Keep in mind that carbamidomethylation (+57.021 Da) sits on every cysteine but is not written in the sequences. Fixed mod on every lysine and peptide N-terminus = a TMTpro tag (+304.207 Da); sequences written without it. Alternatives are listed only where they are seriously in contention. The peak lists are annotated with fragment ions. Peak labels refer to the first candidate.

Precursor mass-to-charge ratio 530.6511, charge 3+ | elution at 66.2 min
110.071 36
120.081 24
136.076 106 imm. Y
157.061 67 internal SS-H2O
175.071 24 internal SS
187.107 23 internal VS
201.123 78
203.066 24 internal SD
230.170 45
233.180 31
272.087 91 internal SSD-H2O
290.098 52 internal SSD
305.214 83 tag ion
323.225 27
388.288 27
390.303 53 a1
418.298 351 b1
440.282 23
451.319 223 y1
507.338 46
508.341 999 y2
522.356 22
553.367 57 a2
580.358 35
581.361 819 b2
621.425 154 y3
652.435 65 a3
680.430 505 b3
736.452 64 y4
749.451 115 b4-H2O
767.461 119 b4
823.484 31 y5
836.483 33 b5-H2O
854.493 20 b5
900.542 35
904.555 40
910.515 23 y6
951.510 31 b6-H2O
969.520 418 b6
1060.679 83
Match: LYVSSDLGK - almost certain
Modifications: only the fixed ones
Molecular formula: C60[13C]14H122N12[15N]4O21
Mass error: -0.4 ppm
Species: Rattus norvegicus

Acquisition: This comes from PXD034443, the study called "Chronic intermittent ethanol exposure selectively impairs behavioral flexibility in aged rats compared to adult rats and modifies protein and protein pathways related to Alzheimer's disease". Sample: Rattus norvegicus. Sample conditions: material: hippocampus; time: aged (70 weeks old at start); tmt mix: ethanol gavage and water gavage rats; fraction: 11. Digestion enzyme: trypsin. What were the spectra measured on? Q Exactive HF.